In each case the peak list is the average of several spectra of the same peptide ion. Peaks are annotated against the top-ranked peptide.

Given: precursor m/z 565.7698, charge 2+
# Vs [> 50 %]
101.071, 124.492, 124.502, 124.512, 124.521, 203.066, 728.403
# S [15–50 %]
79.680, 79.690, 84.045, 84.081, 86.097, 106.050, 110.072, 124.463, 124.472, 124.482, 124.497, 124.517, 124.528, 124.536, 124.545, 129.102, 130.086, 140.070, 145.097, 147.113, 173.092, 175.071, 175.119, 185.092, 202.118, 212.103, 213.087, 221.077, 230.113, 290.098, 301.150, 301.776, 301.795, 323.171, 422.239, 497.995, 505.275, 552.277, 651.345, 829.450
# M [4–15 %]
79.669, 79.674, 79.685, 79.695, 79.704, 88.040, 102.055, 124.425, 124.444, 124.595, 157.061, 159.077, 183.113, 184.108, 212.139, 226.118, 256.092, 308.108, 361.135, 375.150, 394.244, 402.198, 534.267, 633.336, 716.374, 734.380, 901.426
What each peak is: 106.05: y1, 221.08: y2, 308.11: y3, 901.43: y9, 230.11: b2, 552.28: b5, 651.35: b6, 88.04: y1-H2O, 203.07: y2-H2O, 290.10: y3-H2O, 361.14: y4-H2O, 212.10: b2-H2O, 213.09: b2-NH3, 534.27: b5-H2O, 633.34: b6-H2O, 734.38: b7-H2O, 101.07: a1, 202.12: a2, 323.17: int PPQ, 375.15: int TASD, 422.24: int PPQV, 84.05: immonium Q-NH3
Potential peptides:
#1 QTPPQVTASDS (firm, 99%)
Chemical formula: C46H75N13O20
Matched intensity: 29%
Source protein: Enterobactin exporter EntS (entS, P24077)
Residues the ladder does not order: Q1-T2, P3-Q5, T7-A8

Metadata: Origin (species): Escherichia coli. The spectra were recorded with HCD fragmentation.